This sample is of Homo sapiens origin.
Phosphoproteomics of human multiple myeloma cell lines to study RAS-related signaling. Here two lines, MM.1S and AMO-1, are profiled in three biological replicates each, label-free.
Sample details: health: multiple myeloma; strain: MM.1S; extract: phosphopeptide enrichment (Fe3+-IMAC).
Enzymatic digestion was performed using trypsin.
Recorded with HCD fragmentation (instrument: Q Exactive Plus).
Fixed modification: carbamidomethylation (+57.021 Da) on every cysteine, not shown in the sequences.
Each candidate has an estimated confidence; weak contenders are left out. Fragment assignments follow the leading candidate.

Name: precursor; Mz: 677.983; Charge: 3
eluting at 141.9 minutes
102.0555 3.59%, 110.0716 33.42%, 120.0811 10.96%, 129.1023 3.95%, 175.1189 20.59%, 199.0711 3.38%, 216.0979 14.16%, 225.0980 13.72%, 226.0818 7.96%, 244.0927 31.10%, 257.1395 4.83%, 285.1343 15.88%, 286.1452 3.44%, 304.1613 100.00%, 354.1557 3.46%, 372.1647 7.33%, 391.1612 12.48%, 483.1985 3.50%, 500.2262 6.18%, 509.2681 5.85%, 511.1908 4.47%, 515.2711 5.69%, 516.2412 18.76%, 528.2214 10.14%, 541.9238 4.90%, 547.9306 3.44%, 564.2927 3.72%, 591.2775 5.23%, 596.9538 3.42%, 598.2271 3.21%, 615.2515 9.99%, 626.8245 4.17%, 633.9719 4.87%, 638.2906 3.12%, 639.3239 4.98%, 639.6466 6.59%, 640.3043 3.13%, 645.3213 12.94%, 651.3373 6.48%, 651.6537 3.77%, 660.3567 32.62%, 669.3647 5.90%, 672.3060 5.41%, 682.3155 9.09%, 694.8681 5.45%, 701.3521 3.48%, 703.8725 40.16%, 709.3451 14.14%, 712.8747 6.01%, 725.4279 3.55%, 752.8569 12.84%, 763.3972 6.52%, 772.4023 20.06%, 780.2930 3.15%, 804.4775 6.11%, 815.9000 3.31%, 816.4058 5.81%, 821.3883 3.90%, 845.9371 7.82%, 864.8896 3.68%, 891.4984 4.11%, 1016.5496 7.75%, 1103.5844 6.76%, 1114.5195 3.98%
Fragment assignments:
y1+ +R 175.1189
y2+ +E 304.1613
y4+ +PD 516.2412
y6+ +PS(+79.97) 780.2930
y12++ 709.3451
y13++ +S 752.8569
y14++ +H 821.3883
y14+++ 547.9306
y15+++ +F 596.9538
b2+ +NE 244.0927
b3+ +F 391.1612
b4+ +H 528.2214
b5+ +S 615.2515
b11++ 626.8245
b15++ 864.8896
y6-H3PO4+ 682.3155
y12-H3PO4++ 660.3567
y13-H3PO4++ 703.8725
y14-H3PO4++ 772.4023
y15-H3PO4++ 845.9371
b2-H2O+ 226.0818
b4-NH3+ 511.1908
b5-NH3+ 598.2271
b15-H3PO4++ 815.9000
a2+ 216.0979
a4+ 500.2262
p-H3PO4+++ 645.3213
p-NH3+++ 672.3060
internal-HS 225.0980
internal-FH-CO 257.1395
internal-FH 285.1343
internal-FHS-H2O 354.1557
internal-FHS 372.1647
Imm-E 102.0555
Imm-H 110.0716
Imm-F 120.0811
b15-H3PO4++ iso1 816.4058
Peptide candidates:
1. NEFHSPIGLTRPS(+79.97)PDER, probability 0.99
PTMs: phosphorylation on S13; Formula: C84H131N26O31P; Explained intensity: 80%; Protein match: Myocyte-specific enhancer factor 2C (MEF2C, Q06413); Protein's organism: Homo sapiens; Stretches of unproven order: N1-E2, P6-R11, P12-S13, P14-D15